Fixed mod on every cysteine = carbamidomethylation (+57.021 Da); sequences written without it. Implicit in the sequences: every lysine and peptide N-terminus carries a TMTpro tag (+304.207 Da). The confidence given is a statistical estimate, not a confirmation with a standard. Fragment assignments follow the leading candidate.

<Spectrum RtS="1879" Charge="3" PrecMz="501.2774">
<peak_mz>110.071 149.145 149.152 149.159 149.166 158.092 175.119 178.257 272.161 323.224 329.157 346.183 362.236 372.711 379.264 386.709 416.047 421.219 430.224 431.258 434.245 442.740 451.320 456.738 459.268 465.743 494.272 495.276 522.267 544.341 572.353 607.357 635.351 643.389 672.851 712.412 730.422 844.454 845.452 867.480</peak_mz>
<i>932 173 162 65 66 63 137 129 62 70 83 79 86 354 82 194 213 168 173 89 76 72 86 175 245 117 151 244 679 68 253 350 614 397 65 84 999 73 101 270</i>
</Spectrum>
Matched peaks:
110.071	imm. H
158.092	y(1)-NH3
175.119	y(1)
272.161	SAI internal
329.157	y(3)-NH3
346.183	y(3)
362.236	b(1)
386.709	b(4)++
421.219	b(5)-H2O++
430.224	b(5)++
434.245	y(8)++
456.738	b(6)-H2O++
459.268	y(4)
465.743	b(6)++
494.272	a(2)
495.276	p-H2O+++
522.267	b(2)
572.353	y(5)
607.357	a(3)
635.351	b(3)
643.389	y(6)
712.412	y(7)-H2O
730.422	y(7)
867.480	y(8)
Call: GCLHSAILNGR 90%
Molecular formula: C57[13C]7H109N19[15N]2O18S; Calculated mass: 1500.8156 Da; Explained intensity: 78%; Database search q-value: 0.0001; Source protein: Chondroitin sulfate proteoglycan 4 (Cspg4, Q8VHY0); Organism: Mus musculus

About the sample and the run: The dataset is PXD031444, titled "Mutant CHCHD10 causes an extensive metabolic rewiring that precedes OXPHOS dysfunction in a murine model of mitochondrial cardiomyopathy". The sample analysed here came from Mus musculus. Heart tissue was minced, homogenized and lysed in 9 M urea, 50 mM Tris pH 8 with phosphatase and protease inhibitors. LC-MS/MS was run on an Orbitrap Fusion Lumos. The sample: material: heart. Enzyme used for proteolysis: trypsin. The mass spectrometer used was Orbitrap Fusion Lumos, with HCD as the fragmentation method.